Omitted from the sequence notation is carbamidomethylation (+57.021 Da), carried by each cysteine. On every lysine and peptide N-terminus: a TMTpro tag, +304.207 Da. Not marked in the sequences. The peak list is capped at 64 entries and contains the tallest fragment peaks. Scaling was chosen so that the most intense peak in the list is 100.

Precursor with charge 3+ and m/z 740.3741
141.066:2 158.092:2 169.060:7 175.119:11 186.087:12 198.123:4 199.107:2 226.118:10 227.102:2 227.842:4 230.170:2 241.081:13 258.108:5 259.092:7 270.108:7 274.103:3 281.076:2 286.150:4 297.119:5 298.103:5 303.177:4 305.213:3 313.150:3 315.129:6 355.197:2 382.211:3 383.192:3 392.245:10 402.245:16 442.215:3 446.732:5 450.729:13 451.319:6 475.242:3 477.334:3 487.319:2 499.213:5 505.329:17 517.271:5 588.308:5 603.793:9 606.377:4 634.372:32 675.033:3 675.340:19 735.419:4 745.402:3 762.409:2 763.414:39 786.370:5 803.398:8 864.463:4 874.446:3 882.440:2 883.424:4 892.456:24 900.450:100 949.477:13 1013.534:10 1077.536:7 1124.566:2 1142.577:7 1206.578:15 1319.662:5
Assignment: SLEEEGQELPQSADVQR
Chance of being right: 0.99
Other possibilities: -
Formula: C86[13C]7H152N24[15N]2O36; Calculated mass: 2218.1038 Da; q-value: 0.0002; Organism: Homo sapiens
Explained peaks: 900.450 -> y(8), 763.414 -> b(4), 634.372 -> b(3), 892.456 -> b(5), 675.340 -> y(6), 505.329 -> b(2), 402.245 -> y(3), 1206.578 -> b(8), 949.477 -> b(6), 450.729 -> y(8)(2+), 241.081 -> internal EE-18, 186.087 -> internal GQ, 175.119 -> y(1), 1013.534 -> y(9), 226.118 -> internal PQ, 392.245 -> b(1), 803.398 -> y(7), 1077.536 -> b(7), 1142.577 -> y(10), 259.092 -> internal EE, 315.129 -> internal EGQ, 499.213 -> internal PQSAD, 588.308 -> y(5), 258.108 -> internal QE, 297.119 -> internal EGQ-18, 1319.662 -> b(9), 517.271 -> y(4), 786.370 -> y(7)-17, 735.419 -> a(4), 198.123 -> internal PQ-28, 286.150 -> y(2)-17, 883.424 -> y(8)-17, 303.177 -> y(2), 864.463 -> a(5), 606.377 -> a(3), 313.150 -> internal PQS, 442.215 -> y(8)-17(2+), 874.446 -> b(5)-18, 305.213 -> cleaved tag, 477.334 -> a(2), 274.103 -> internal SAD, 745.402 -> b(4)-18, 882.440 -> y(8)-18, 158.092 -> y(1)-17, 1124.566 -> y(10)-18, 487.319 -> b(2)-18

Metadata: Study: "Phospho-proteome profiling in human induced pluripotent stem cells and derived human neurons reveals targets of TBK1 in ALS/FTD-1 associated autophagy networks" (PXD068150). The sample was sourced from Homo sapiens. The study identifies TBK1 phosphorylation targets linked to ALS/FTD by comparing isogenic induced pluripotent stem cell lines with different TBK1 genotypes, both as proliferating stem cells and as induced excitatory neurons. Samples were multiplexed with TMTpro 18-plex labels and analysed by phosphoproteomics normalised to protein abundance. Conditions of this sample: method: TMTpro 18-plex, Orbitrap HCD MS2. Cleaved with trypsin. The technique used to fragment the peptides was HCD.